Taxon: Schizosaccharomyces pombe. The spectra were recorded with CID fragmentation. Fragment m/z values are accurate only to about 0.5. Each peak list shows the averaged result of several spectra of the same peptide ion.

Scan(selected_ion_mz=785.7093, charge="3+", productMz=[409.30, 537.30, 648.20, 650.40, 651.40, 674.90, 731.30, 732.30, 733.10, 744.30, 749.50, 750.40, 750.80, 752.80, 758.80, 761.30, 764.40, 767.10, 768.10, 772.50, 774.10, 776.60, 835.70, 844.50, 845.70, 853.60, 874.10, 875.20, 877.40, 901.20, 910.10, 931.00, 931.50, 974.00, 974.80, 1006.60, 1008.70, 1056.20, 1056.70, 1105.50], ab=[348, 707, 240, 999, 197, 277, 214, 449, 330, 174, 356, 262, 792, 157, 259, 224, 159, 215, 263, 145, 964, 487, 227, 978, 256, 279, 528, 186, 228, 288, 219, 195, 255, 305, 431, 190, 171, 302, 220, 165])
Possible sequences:
#1 EDYSNGLLDDKVEQVLQSM[+15.9949]R	0.99
PTMs: oxidation on M19 | Chemical formula: C98H159N27O38S | Explained intensity: 59% | Backbone bonds with an ion: 12 of 19 | Protein: Protein hob3 (hob3, Q9UUM7) | Organism: Schizosaccharomyces pombe | Order not shown by the fragments: E1-D2, G6-L8, D10-V12, S18-R20
Marked peaks: 409.30 [y3]; 537.30 [y4]; 650.40 [y5]; 749.50 [y6]; 877.40 [y7]; 1006.60 [y8]; 674.90 [y11(2+)]; 732.30 [y12(2+)]; 874.10 [y15(2+)]; 931.00 [y16(2+)]; 974.80 [y17(2+)]; 1056.20 [y18(2+)]; 853.60 [b15(2+)]; 910.10 [b16(2+)]; 974.00 [b17(2+)]; 648.20 [b6-18]; 761.30 [b7-18]; 844.50 [b15-18(2+)]; 901.20 [b16-18(2+)]; 1008.70 [b18-18(2+)]; 1105.50 [y9 or b10-17]; 651.40 [y5 M+1]